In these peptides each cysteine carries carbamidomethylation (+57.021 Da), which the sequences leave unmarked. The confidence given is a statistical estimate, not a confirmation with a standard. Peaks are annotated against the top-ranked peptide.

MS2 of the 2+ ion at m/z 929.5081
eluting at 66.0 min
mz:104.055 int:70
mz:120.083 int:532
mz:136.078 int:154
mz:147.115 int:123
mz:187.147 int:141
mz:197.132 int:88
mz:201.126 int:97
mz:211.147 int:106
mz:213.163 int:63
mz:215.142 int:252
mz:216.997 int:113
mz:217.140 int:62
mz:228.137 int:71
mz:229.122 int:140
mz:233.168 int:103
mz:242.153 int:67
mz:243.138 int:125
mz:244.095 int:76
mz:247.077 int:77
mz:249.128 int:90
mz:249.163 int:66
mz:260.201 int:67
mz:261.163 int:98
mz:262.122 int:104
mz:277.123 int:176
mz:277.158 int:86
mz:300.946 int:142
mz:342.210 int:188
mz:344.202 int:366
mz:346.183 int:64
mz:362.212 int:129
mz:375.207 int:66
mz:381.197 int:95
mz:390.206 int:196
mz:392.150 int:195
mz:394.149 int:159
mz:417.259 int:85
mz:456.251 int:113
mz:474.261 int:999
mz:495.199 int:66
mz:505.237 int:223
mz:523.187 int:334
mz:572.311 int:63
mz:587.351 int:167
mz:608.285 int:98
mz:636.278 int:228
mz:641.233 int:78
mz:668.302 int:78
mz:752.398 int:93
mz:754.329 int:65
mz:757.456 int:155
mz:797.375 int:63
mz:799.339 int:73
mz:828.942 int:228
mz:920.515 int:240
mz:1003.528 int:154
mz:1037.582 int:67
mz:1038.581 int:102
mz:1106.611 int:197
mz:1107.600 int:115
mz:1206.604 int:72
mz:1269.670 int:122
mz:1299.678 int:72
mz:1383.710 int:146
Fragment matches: 120.083 is immonium F; 136.078 is immonium Y; 147.115 is y1; 187.147 is a2; 197.132 is b2-H2O; 211.147 is internal-IP; 215.142 is b2; 228.137 is internal-LN; 233.168 is internal-FL-CO; 249.128 is internal-TF; 261.163 is internal-FL; 344.202 is b3-H2O; 362.212 is b3; 375.207 is internal-FLN; 456.251 is y4-H2O; 474.261 is y4; 572.311 is b5-NH3; 587.351 is y5; 757.456 is y7; 920.515 is y8; 1106.611 is y9; 1269.670 is y10; 1383.710 is y11
Proposed peptide: ITFLNYWYGIIPTEK, probability 0.99
Modifications: none
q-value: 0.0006
Organism: Carnobacterium maltaromaticum
Observed mass: 1857.002 Da
Peptide ends: one end was not made by the enzyme

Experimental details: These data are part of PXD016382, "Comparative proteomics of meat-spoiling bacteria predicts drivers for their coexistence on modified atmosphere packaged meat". Enzyme: trypsin. Recorded with HCD fragmentation (instrument: Q Exactive HF-X).